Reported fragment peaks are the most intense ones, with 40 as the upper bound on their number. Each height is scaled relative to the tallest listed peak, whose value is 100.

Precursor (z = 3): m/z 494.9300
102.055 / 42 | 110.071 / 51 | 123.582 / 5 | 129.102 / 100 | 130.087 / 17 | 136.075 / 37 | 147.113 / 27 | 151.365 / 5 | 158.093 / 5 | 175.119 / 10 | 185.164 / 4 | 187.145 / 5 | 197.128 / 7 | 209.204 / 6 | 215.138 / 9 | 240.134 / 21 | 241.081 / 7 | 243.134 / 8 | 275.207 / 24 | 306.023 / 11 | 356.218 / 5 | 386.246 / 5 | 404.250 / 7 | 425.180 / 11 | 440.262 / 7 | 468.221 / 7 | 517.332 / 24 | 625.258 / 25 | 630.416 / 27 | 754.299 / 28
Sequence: HTDAAEEVLLEKK
Posterior probability: 0.99
PTMs: none
Monoisotopic mass: 1481.7726 Da
Precursor mass error: -3.0 ppm
Share of listed intensity explained: 74%
Bonds covered: 8 of 12
Protein match: 3-hydroxyisobutyryl-CoA hydrolase, mitochondrial (HIBCH, Q6NVY1)
Neutral mass: 1481.768 Da
Fragment annotation: 147.113 = y(1) +K | 275.207 = y(2) +K | 404.250 = y(3) +E | 517.332 = y(4) +L | 630.416 = y(5) +L | 425.180 = b(4) | 625.258 = b(6) +AE | 754.299 = b(7) +E | 129.102 = y(1)-H2O | 130.087 = y(1)-NH3 | 215.138 = LE-CO internal | 243.134 = LE internal | 356.218 = LLE internal | 102.055 = immonium E | 110.071 = immonium H

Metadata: Biological source: Homo sapiens. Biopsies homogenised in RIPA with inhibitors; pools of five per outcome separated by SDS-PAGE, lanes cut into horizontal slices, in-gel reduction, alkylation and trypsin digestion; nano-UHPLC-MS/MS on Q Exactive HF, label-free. Recorded for this sample: run type: fraction series; material: kidney cortex biopsy, pooled; fraction: gel slice 16. Digestion of the proteins employed trypsin. Tandem mass spectra were obtained on Q Exactive HF.